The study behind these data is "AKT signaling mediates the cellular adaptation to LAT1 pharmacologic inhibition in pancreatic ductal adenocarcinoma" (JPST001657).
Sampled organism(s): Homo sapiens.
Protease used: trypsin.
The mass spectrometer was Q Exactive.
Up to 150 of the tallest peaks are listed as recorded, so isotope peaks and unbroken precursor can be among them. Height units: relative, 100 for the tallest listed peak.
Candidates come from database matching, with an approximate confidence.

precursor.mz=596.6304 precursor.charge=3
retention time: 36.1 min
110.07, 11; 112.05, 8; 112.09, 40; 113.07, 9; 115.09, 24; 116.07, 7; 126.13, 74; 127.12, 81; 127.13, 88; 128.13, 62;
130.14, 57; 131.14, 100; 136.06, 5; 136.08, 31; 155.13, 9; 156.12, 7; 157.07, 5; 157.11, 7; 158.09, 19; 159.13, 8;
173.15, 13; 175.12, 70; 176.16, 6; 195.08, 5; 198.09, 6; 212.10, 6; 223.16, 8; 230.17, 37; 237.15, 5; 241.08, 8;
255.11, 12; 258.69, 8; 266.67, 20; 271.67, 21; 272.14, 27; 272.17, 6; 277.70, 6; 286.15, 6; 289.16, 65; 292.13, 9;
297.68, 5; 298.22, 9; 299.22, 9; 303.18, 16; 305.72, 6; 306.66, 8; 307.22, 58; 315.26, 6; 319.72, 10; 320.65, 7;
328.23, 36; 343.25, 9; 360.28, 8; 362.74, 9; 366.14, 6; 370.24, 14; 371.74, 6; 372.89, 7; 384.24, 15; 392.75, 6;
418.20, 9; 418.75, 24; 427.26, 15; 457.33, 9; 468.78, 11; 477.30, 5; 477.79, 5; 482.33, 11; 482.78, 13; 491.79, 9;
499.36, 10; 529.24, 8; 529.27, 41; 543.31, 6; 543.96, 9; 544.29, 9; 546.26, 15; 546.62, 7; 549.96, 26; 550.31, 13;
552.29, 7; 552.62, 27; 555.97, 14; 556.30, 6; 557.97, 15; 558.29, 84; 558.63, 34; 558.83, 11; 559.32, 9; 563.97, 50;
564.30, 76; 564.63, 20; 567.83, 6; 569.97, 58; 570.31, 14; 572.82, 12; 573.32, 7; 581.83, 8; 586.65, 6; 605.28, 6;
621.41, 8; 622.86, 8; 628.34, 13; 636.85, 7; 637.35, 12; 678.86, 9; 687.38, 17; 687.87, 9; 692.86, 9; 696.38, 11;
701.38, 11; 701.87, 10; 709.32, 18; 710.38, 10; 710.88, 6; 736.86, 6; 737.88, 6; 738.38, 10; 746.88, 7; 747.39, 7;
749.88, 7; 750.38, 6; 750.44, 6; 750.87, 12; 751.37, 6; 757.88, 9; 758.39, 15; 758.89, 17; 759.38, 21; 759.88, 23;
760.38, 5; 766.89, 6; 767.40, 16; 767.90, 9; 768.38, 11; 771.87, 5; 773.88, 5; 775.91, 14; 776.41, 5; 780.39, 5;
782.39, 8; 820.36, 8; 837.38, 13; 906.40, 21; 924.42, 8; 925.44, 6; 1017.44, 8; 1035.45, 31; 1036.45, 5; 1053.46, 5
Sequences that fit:
1. (+229.16)-LRRES(+79.97)QYQENR | 99%
Elemental formula: C68[13C]4H120N24[15N]O26P
Calculated monoisotopic mass: 1786.8679 Da
Error: +0.8 ppm
Intensity explained: 49%
Cleavages seen: 10 of 10
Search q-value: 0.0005
Organism: Homo sapiens
Order not shown by the fragments: none
Assignments:
immonium R-NH3: 112.09
reporter: 126.13
reporter: 127.12
reporter: 127.13
reporter: 128.13
reporter: 130.14
reporter: 131.14
immonium Y: 136.08
y1-H2O: 157.11
y1-NH3: 158.09
y1: 175.12
cleaved tag: 230.17
y2-NH3: 272.14
y2: 289.16
a1: 315.26
b3-NH3²⁺: 319.72
b3²⁺: 328.23
b1: 343.25
b4-NH3²⁺: 384.24
b4²⁺: 392.75
y3: 418.20
b5-H3PO4²⁺: 427.26
b2-NH3: 482.33
b2: 499.36
y4-NH3: 529.24
y4: 546.26
precursor-H3PO4³⁺: 563.97
precursor-H3PO4³⁺ 13C: 564.30
precursor-H3PO4³⁺ 13C2: 564.63
b7-H3PO4²⁺: 572.82
b7-H3PO4²⁺ 13C: 573.32
b8-H3PO4²⁺: 636.85
b9-H3PO4²⁺: 701.38
y5: 709.32
b10-H3PO4²⁺: 758.39
b10-H3PO4²⁺ 13C: 758.89
y6-NH3: 820.36
y6: 837.38
y7-H3PO4: 906.40
y8-H3PO4: 1035.45
y8-H3PO4 13C: 1036.45